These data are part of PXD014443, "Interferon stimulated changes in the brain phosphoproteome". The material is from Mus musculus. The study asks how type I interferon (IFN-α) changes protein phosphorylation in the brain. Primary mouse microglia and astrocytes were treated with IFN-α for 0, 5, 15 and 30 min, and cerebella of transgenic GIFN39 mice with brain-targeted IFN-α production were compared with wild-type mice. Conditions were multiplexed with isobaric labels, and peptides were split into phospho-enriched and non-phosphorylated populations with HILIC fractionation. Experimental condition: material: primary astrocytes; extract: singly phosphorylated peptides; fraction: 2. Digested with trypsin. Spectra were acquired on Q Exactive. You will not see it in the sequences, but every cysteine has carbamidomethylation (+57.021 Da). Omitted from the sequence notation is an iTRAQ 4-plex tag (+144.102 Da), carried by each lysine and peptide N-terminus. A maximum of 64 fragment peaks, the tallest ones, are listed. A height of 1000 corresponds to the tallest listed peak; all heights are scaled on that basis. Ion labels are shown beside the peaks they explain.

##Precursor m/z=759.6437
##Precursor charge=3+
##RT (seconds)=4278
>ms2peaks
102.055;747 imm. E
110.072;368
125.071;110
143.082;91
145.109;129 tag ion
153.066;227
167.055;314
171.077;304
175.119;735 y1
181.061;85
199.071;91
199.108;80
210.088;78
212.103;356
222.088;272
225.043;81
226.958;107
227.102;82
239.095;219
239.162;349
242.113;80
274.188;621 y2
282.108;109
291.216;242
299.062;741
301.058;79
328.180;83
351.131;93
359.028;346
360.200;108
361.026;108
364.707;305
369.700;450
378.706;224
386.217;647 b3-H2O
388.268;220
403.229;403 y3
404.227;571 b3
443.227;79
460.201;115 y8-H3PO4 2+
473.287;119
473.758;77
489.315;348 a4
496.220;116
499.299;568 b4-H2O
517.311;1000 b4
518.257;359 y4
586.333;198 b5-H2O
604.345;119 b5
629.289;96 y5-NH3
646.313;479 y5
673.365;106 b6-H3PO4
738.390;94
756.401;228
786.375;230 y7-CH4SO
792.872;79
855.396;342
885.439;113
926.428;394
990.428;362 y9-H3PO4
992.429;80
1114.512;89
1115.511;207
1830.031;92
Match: SATLSS(ph)TESTAS(ph)GM(ox)QDEVR
Estimated confidence: 50%
Alternatives: SATLSST(ph)ESTAS(ph)GM(ox)QDEVR (20%); SATLSSTES(ph)TAS(ph)GM(ox)QDEVR (5%); SATLS(ph)STESTAS(ph)GM(ox)QDEVR (5%)
Positional isomers that this scan does not fully resolve.
Precursor neutral mass: 2275.909 Da